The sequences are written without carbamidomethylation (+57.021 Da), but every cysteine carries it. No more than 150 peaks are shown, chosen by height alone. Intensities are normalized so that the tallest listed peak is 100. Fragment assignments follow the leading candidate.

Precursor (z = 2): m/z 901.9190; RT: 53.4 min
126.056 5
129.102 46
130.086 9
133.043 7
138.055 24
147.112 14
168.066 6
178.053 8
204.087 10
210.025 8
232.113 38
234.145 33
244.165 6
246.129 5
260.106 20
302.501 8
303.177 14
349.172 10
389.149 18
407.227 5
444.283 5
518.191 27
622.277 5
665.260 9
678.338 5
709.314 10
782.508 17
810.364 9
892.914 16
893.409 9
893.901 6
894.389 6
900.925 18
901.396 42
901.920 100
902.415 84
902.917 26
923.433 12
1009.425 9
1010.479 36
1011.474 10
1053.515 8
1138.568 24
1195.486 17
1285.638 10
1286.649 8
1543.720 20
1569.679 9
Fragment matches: {"147.112": "y1", "234.145": "y2", "349.172": "y3", "622.277": "y5", "709.314": "y6", "810.364": "y7", "923.433": "y8", "1010.479": "y9", "1138.568": "y10", "1285.638": "y11", "1543.720": "y13", "260.106": "b2", "389.149": "b3", "518.191": "b4", "665.260": "b5", "1569.679": "b13", "129.102": "y1-H2O", "130.086": "y1-NH3", "133.043": "a1", "232.113": "a2", "892.914": "precursor-H2O++", "901.920": "precursor++", "893.409": "precursor-H2O++ isotope", "902.415": "precursor++ isotope", "902.917": "precursor++ 2nd isotope", "1011.474": "y9 isotope", "1286.649": "y11 isotope"}
Plausible peptides: {"CVEEFKSLTSCLDSK": 0.99}
Elemental formula: C75H123N19O28S2; Theoretical neutral mass: 1801.8226 Da; Matched intensity: 73%; Protein match: Apolipoprotein M (APOM, O95445); Residues: 157-171; Species: Homo sapiens; Neutral mass: 1801.823 Da; Residues the ladder does not order: C1-V2, C11-L12

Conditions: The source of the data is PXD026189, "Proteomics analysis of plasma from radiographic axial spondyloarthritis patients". Material from Homo sapiens was analysed. Sample details: material: depleted plasma; treatment: adalimumab; clinical group: axial spondyloarthritis, non-responder. Peptides were generated by digestion with trypsin. Mass spectrometer used: Q Exactive HF.